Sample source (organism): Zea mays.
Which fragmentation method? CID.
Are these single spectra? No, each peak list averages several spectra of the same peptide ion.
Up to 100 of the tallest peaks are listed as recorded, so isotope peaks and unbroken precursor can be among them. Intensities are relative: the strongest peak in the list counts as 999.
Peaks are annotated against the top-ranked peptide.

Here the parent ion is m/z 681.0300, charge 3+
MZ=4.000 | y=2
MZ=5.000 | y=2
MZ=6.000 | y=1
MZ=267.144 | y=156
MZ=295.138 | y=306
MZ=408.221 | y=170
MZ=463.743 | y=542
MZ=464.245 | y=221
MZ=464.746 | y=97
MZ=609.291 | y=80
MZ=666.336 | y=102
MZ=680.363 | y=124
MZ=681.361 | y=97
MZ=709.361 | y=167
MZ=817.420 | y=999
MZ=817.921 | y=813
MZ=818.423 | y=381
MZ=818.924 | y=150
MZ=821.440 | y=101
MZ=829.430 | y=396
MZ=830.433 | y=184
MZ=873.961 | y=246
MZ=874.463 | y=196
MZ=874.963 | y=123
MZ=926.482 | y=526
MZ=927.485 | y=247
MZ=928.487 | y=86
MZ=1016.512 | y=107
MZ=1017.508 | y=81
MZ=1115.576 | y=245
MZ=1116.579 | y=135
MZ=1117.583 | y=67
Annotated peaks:
- y8, 829.430
- y9 +P, 926.482
- y9++, 463.743
- y16++, 817.420
- y17++ +I, 873.961
- b2 +FF, 295.138
- b3 +I, 408.221
- b9, 1016.512
- b10 +V, 1115.576
- a2, 267.144
- internal PGKPDN, 609.291
- y9++ 13C, 464.245
- y9++ 13C2, 464.746
- y16++ 13C, 817.921
- y16++ 13C2, 818.423
- y16++ 13C3, 818.924
- y8 13C, 830.433
- y17++ 13C, 874.463
- y17++ 13C2, 874.963
- y9 13C, 927.485
- y9 13C2, 928.487
- b9 13C, 1017.508
- b10 13C, 1116.579
- b10 13C2, 1117.583
Leading candidate: FFIPGKPDNVPPGTVVDNK, probability 90%
Modified residues: none | Share of listed intensity explained: 92% | Cleavages seen: 5 of 18 | Order not fixed by the main ion series: P4-N9, P12-K19